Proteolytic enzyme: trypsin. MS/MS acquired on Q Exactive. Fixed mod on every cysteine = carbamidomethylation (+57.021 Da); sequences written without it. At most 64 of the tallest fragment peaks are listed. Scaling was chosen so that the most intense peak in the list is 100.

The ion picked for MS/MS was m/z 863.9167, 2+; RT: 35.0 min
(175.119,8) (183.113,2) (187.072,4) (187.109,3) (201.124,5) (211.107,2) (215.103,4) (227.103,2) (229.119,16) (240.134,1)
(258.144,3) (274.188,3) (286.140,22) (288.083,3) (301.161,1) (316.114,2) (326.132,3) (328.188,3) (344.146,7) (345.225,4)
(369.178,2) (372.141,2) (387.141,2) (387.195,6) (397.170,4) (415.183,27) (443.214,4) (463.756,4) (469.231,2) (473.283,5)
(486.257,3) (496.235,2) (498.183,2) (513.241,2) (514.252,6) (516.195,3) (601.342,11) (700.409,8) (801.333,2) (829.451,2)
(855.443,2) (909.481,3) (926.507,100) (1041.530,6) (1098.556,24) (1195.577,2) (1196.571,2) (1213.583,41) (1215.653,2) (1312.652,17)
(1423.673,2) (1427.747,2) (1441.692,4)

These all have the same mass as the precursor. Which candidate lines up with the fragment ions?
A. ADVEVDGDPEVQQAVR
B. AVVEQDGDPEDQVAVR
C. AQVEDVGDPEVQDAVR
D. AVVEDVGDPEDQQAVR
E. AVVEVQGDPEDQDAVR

A, ADVEVDGDPEVQQAVR. Count of matched b and y ions: 19 for A, 3 for B, 3 for C, 7 for D and 3 for E.

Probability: 99%
Labelled peaks: 175.119 is y1, 187.072 is b2, 187.109 is internal DV-CO, 201.124 is internal VE-CO, 211.107 is internal VE-H2O, 215.103 is internal DV, 227.103 is internal PE, 229.119 is internal VE, 258.144 is a3, 274.188 is y2, 286.140 is b3, 288.083 is internal DGD, 328.188 is internal VEV, 344.146 is internal DVE, 345.225 is y3, 397.170 is b4-H2O, 415.183 is b4, 443.214 is internal DVEV, 463.756 is y8++, 473.283 is y4, 486.257 is a5, 514.252 is b5, 601.342 is y5, 700.409 is y6, 801.333 is b8, 829.451 is y7, 909.481 is y8-NH3, 926.507 is y8, 1041.530 is y9, 1098.556 is y10, 1195.577 is y11-H2O, 1196.571 is y11-H2O M+1, 1213.583 is y11, 1312.652 is y12, 1423.673 is y13-H2O, 1441.692 is y13